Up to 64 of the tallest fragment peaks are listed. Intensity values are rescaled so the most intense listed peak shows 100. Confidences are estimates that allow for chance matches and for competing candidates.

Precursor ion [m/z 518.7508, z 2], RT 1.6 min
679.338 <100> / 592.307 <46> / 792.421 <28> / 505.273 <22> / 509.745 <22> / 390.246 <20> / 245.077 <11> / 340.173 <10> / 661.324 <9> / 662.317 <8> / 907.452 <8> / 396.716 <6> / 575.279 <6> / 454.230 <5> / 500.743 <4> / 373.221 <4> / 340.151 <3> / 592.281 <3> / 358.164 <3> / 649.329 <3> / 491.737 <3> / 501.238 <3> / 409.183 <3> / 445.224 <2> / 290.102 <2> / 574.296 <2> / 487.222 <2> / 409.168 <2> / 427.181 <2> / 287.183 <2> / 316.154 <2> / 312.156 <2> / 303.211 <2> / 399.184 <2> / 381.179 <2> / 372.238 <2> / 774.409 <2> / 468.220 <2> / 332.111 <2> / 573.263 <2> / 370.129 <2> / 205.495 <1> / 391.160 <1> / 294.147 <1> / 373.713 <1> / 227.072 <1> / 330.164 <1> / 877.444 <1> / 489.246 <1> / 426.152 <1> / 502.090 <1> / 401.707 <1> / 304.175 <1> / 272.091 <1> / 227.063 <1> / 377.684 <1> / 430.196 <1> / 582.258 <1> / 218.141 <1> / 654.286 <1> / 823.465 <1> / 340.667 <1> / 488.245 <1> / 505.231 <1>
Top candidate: EDLSSDSKR
Reliability: very strong
Formula: C40H69N13O19 | Calculated monoisotopic mass: 1035.4833 Da | Error: +3.6 ppm | Backbone bonds with an ion: 7 of 8 | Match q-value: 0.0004 | Precursor neutral mass: 1035.487 Da
Annotation:
y6	679.338
y5	592.307
y7	792.421
y4	505.273
p-H2O²⁺	509.745
y3	390.246
b2	245.077
y6²⁺	340.173
y6-H2O	661.324
y6-NH3	662.317
y8	907.452
y7²⁺	396.716
y5-NH3	575.279
y8²⁺	454.230
y3-NH3	373.221
b3-H2O	340.151
b3	358.164
y8-H2O²⁺	445.224
y5-H2O	574.296
b4-H2O	427.181
y2	303.211
y3-H2O	372.238
y7-H2O	774.409
a3	330.164
b2-H2O	227.063
y4-NH3	488.245

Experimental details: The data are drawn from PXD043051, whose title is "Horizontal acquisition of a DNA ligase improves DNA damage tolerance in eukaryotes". The sample is from Adineta vaga. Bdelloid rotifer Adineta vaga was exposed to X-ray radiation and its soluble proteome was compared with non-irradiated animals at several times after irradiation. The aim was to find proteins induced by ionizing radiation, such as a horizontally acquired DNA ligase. Sample details: material: whole animal soluble protein extract. Proteins were cut into peptides with trypsin. Instrument used: timsTOF Pro.